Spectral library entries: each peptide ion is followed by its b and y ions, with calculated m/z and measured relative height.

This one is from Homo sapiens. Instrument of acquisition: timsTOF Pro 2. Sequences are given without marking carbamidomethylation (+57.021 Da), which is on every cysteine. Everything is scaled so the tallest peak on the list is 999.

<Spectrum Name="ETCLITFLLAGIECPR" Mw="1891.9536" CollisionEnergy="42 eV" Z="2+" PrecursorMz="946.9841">
<m_z>731.35 561.24 915.47 432.20 802.39 1276.67 978.50 617.30 674.33 1175.62 391.13 272.17 504.21 1028.56 718.34 865.41 1162.62 1091.58 1389.76 1461.77 1219.64</m_z>
<height>999 801 710 660 611 528 405 396 363 363 355 330 314 239 223 223 215 206 173 99 83</height>
<assignment>"y6" "y4" "y8" "y3" "y7" "y11" "b8" "b5" "y5" "y10" "b3" "y2" "b4" "y9" "b6" "b7" "b10" "b9" "y12" "b13" "b11"</assignment>
</Spectrum>

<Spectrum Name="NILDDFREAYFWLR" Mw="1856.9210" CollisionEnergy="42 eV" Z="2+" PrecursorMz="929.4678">
<m_z>1003.48 784.41 621.35 1384.65 855.45 984.49 571.27 1140.59 874.44 1683.82 718.34 288.20 474.28 1237.58</m_z>
<height>999 980 773 716 698 641 622 434 396 245 226 207 189 189</height>
<assignment>"b8" "y5" "y4" "b11" "y6" "y7" "b5" "y8" "b7" "b13" "b6" "y2" "y3" "b10"</assignment>
</Spectrum>

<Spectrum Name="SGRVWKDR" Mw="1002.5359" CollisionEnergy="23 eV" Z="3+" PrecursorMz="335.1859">
<m_z>301.16 458.76 290.15 604.32 418.24 400.23 703.39 586.31</m_z>
<height>999 764 554 428 395 378 361 92</height>
<assignment>"b3" "y7++" "y2" "y4" "y3" "b4" "y5" "b5"</assignment>
</Spectrum>

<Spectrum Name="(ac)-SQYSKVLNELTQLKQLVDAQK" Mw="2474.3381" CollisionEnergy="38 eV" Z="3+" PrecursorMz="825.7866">
<m_z>692.91 984.58 735.37 1101.09 814.45 585.85 920.53 1091.54 546.27 1305.67 1384.82 1170.68 653.34 636.30</m_z>
<height>999 964 720 685 639 616 581 430 349 349 244 163 128 116</height>
<assignment>"y12++" "y17++" "b6" "b19++" "y14++" "y10++" "y16++" "b9" "b9++" "b11" "y12" "y10" "b11++" "b5"</assignment>
</Spectrum>

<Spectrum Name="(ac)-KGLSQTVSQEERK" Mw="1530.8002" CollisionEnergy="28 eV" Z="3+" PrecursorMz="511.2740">
<m_z>556.31 171.11 596.30 341.22 776.39 552.79 422.23 1191.60</m_z>
<height>999 863 641 629 604 592 382 358</height>
<assignment>"b5" "b1" "y10++" "b3" "y6" "y9++" "b8++" "y10"</assignment>
</Spectrum>

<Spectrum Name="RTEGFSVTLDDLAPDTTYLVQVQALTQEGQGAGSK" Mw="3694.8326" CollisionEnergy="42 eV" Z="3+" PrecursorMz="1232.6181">
<m_z>1146.57 362.20 604.30 991.97 1075.54 419.22 857.46 1098.05 733.35 1275.64 1502.75 1546.77 1040.04 547.28 962.45 1639.31 291.17 1181.60 1575.29 751.88 1221.57 1367.70 800.92 1211.61 751.38 938.99 1048.51 1418.22 1667.83 1146.08 1617.78 1311.16 1373.70 1334.66 1482.25 591.29 861.41 1162.08 1274.63 1405.70 1460.23 1501.76</m_z>
<height>999 819 534 430 409 389 375 347 319 319 319 278 270 257 257 250 236 222 201 187 187 187 180 180 173 166 160 153 153 97 90 83 83 76 76 69 69 69 69 69 69 69</height>
<assignment>"y12" "y4" "y7" "b18++" "y11" "y5" "y17++" "b20++" "y8" "b23++" "b14" "b28++" "y20++" "y6" "y10" "b30++" "y3" "y23++" "b29++" "b14++" "b11" "b25++" "y16++" "b22++" "y15++" "y18++" "b19++" "b26++" "b31++" "y22++" "b15" "b24++" "y14" "b12" "b27++" "b5" "y9" "b21++" "y13" "b13" "y28++" "y15"</assignment>
</Spectrum>

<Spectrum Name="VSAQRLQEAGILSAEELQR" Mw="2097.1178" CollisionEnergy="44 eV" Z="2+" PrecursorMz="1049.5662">
<m_z>416.26 1443.74 1040.55 545.30 912.49</m_z>
<height>999 856 749 571 446</height>
<assignment>"y3" "y13" "b10" "y4" "b8"</assignment>
</Spectrum>

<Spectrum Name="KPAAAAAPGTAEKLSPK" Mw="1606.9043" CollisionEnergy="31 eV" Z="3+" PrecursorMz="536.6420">
<m_z>297.19 510.30 339.70 656.37 244.17 581.34 465.77 585.33 454.25 368.23 930.53 772.46 439.27 386.73 437.26 1027.58 836.46 514.29 331.20 444.28 873.50 1036.54 701.42 572.38 735.41</m_z>
<height>999 884 852 852 819 753 688 688 672 655 655 622 606 410 410 410 393 377 360 360 360 360 328 164 164</height>
<assignment>"b3" "b6" "b8++" "y14++" "y2" "b7" "y9++" "y12++" "b11++" "b4" "y9" "y7" "b5" "y7++" "y8++" "y10" "b10" "y10++" "y3" "y4" "y8" "b12" "y6" "y5" "b9"</assignment>
</Spectrum>

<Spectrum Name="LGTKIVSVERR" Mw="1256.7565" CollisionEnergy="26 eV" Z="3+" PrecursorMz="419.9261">
<m_z>572.84 429.76 373.22 559.33 745.43 544.33 493.81 331.22 646.36 858.52 400.26</m_z>
<height>999 900 454 431 394 386 295 288 242 197 174</height>
<assignment>"y10++" "y7++" "y6++" "y4" "y6" "y9++" "y8++" "y2" "y5" "y7" "b4"</assignment>
</Spectrum>